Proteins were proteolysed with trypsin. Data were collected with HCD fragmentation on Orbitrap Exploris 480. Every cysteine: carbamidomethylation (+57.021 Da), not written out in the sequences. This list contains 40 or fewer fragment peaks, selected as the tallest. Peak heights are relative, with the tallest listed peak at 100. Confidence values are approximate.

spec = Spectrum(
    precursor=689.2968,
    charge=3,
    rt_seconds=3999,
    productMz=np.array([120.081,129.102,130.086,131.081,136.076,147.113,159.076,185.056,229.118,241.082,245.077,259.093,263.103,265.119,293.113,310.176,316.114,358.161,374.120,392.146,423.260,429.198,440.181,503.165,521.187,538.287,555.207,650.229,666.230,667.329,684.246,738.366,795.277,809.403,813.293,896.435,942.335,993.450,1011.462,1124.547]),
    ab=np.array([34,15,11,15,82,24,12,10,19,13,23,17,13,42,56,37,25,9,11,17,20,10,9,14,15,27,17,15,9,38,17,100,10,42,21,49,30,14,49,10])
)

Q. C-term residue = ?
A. Lysine, symbol K.

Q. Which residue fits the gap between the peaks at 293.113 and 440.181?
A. The spacing of 147.068 matches phenylalanine (F), whose residue mass is 147.068.

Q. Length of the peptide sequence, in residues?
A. It has 17 residues.

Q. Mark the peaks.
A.
* 120.081 = Imm-F
* 129.102 = y1-H2O
* 130.086 = y1-NH3
* 131.081 = internal SA-CO
* 136.076 = Imm-Y
* 147.113 = y1
* 159.076 = internal SA
* 229.118 = internal LD
* 241.082 = internal EE-H2O
* 245.077 = internal DE
* 259.093 = internal EE
* 263.103 = internal FD
* 265.119 = a2
* 293.113 = b2
* 310.176 = y2
* 316.114 = internal AED
* 358.161 = internal ELD
* 374.120 = internal DEE
* 392.146 = internal EFD
* 423.260 = y3
* 429.198 = internal AEDL
* 440.181 = b3
* 503.165 = internal DEEE
* 521.187 = internal EFDE
* 538.287 = y4
* 555.207 = b4
* 667.329 = y5
* 684.246 = b5
* 738.366 = y6
* 795.277 = b6-H2O
* 809.403 = y7
* 813.293 = b6
* 896.435 = y8
* 942.335 = b7
* 993.450 = y9-H2O
* 1011.462 = y9
* 1124.547 = y10

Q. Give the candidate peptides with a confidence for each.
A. YEFDEEELDSAAEDLYK
Est. probability: 0.99
Other candidates: -

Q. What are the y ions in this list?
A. y1, y2, y3, y4, y5, y6, y7, y8, y9 and y10.